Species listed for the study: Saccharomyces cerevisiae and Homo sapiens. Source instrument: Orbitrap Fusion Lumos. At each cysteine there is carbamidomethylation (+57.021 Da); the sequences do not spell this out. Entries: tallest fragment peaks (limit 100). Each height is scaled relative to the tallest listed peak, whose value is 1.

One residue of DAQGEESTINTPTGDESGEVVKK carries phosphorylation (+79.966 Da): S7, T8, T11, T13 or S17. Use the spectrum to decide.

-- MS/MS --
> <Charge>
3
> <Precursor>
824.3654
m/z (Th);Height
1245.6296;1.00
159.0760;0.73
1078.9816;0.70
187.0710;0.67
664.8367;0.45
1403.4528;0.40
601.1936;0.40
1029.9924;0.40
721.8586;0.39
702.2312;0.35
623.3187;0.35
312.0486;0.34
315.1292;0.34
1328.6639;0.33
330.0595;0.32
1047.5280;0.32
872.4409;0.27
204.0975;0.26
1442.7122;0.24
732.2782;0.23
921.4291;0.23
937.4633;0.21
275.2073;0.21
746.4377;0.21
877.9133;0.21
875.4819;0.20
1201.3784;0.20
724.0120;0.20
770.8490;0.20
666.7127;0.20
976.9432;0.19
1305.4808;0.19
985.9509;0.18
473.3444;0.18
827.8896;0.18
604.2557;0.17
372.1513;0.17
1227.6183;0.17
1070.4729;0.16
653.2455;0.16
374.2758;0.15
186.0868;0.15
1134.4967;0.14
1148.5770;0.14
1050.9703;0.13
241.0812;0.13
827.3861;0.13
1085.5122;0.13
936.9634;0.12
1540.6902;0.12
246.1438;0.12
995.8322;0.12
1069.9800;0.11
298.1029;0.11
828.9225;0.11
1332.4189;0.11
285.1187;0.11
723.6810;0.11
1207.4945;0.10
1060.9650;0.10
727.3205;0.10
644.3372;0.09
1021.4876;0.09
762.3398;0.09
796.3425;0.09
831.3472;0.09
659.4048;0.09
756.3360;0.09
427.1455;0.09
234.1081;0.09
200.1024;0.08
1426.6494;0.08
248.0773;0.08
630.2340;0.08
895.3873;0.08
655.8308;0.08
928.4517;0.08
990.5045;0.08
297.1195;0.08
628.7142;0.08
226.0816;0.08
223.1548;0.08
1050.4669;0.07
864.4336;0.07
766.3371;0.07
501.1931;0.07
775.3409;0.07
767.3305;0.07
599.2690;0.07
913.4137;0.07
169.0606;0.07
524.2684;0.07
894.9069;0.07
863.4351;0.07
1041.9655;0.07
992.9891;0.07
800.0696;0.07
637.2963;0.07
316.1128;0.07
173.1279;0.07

y12²⁺ at 623.3187, y11 at 1148.5770 and y12 at 1245.6296 will fit T11 but will not fit T13. Looking at y14²⁺ at 770.8490, y15²⁺ at 827.3861 and y14 at 1540.6902, the match is with T11, not with T8. The signal assigned to y14²⁺ at 770.8490, y15²⁺ at 827.3861 and y16²⁺ at 877.9133 is compatible with T11 and not with S7. Assigned site T11: DAQGEESTINT[Phospho]PTGDESGEVVKK.

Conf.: high, 99%
Annotation: 159.0760 is a2, 169.0606 is b2-H2O, 186.0868 is int. QG, 187.0710 is b2, 200.1024 is int. AQ, 275.2073 is y2, 297.1195 is b3-H2O, 298.1029 is b3-NH3, 315.1292 is b3, 316.1128 is int. GEE, 372.1513 is b4, 374.2758 is y3, 473.3444 is y4, 501.1931 is b5, 524.2684 is y10²⁺, 623.3187 is y12²⁺, 630.2340 is b6, 659.4048 is y6, 664.8367 is y13-H3PO4²⁺, 721.8586 is y14-H3PO4²⁺, 746.4377 is y7, 762.3398 is y14-NH3²⁺, 770.8490 is y14²⁺, 827.3861 is y15²⁺, 827.8896 is y15²⁺+i, 828.9225 is y16-H3PO4²⁺, 872.4409 is y17-H3PO4²⁺, 875.4819 is y8, 877.9133 is y16²⁺, 921.4291 is y17²⁺, 936.9634 is y18-H3PO4²⁺, 937.4633 is y18-H3PO4²⁺+i, 976.9432 is y18-H2O²⁺, 985.9509 is y18²⁺, 990.5045 is y9, 1029.9924 is y20-H3PO4²⁺, 1041.9655 is y19-NH3²⁺, 1047.5280 is y10, 1050.4669 is y19²⁺, 1050.9703 is y19²⁺+i, 1069.9800 is y20-H2O²⁺, 1070.4729 is y20-NH3²⁺, 1078.9816 is y20²⁺, 1134.4967 is y21-NH3²⁺, 1148.5770 is y11, 1227.6183 is y12-H2O, 1245.6296 is y12, 1328.6639 is y13-H3PO4, 1426.6494 is y13, 1442.7122 is y14-H3PO4, 1540.6902 is y14